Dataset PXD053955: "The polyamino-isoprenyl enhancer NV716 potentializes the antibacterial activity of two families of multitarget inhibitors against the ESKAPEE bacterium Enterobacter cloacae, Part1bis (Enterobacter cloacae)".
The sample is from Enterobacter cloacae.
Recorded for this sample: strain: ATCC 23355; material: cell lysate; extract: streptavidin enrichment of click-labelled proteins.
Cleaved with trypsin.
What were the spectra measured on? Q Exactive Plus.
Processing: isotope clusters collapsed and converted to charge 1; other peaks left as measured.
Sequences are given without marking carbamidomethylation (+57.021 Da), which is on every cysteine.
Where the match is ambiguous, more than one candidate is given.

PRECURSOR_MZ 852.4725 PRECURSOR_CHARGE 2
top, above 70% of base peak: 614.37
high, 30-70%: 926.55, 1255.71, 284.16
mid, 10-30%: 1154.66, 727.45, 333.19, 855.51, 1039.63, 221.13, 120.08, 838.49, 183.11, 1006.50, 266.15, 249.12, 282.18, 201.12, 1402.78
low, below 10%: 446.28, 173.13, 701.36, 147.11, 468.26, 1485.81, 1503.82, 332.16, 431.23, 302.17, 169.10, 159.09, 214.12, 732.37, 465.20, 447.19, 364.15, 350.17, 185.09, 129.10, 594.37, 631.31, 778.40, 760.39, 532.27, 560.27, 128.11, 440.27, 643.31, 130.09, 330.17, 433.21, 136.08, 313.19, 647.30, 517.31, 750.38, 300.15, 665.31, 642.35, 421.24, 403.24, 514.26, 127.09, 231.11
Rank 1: VTTFTDLAQLPALWK [0.99]
Calculated mass: 1702.9294 Da
Mass error: +0.6 ppm
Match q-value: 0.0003
Neutral mass: 1702.930 Da
Ions assigned: [(147.11, "y1"), (333.19, "y2"), (446.28, "y3"), (517.31, "y4"), (614.37, "y5"), (727.45, "y6"), (855.51, "y7"), (926.55, "y8"), (1039.63, "y9"), (1154.66, "y10"), (1255.71, "y11"), (1402.78, "y12"), (1503.82, "y13"), (201.12, "b2"), (302.17, "b3"), (665.31, "b6"), (778.40, "b7"), (129.10, "y1-H2O"), (130.09, "y1-NH3"), (838.49, "y7-NH3"), (1485.81, "y13-H2O"), (183.11, "b2-H2O"), (284.16, "b3-H2O"), (431.23, "b4-H2O"), (532.27, "b5-H2O"), (647.30, "b6-H2O"), (760.39, "b7-H2O"), (173.13, "a2"), (169.10, "internal PA"), (221.13, "internal TF-CO"), (231.11, "internal TF-H2O"), (249.12, "internal TF"), (282.18, "internal LPA"), (300.15, "internal DLA"), (313.19, "internal LAQ"), (330.17, "internal TDL"), (332.16, "internal TTF-H2O"), (350.17, "internal TTF"), (364.15, "internal FTD"), (465.20, "internal TFTD"), (468.26, "internal PALW"), (120.08, "F immonium"), (159.09, "W immonium")]